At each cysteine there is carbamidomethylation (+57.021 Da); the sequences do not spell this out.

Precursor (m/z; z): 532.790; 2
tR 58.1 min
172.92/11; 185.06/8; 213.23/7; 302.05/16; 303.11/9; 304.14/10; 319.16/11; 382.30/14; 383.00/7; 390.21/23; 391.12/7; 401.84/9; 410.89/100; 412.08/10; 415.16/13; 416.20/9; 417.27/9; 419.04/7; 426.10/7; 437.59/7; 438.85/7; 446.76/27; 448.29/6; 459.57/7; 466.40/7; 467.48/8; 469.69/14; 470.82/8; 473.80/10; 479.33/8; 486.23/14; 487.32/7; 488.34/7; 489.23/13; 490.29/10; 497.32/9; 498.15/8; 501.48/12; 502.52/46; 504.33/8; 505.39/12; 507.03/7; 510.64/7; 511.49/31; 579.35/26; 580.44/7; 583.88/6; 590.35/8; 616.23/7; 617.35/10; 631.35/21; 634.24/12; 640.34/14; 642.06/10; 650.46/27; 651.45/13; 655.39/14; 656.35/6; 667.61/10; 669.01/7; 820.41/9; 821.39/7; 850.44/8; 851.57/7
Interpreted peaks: b1 172.92, b2 302.05, y6^2 382.30, b3 415.16, y7^2 446.76, b4 486.23, y4 579.35, y4 M+1 580.44, b5-18 631.35, y5 650.46, y5 M+1 651.45
Peptide: (carb)-EELAYLRK
Certainty: strong, 90%
Could also be: nothing close
Mods: carbamylation on the N-terminus; Formula: C47H77N13O15; Calculated mass: 1063.5662 Da; Neutral mass: 1063.565 Da

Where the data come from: The sample originates from Homo sapiens. Digest: trypsin. Instrument and fragmentation method: LTQ Orbitrap Elite, CID. The fragment scans are low resolution (about ±0.5 m/z).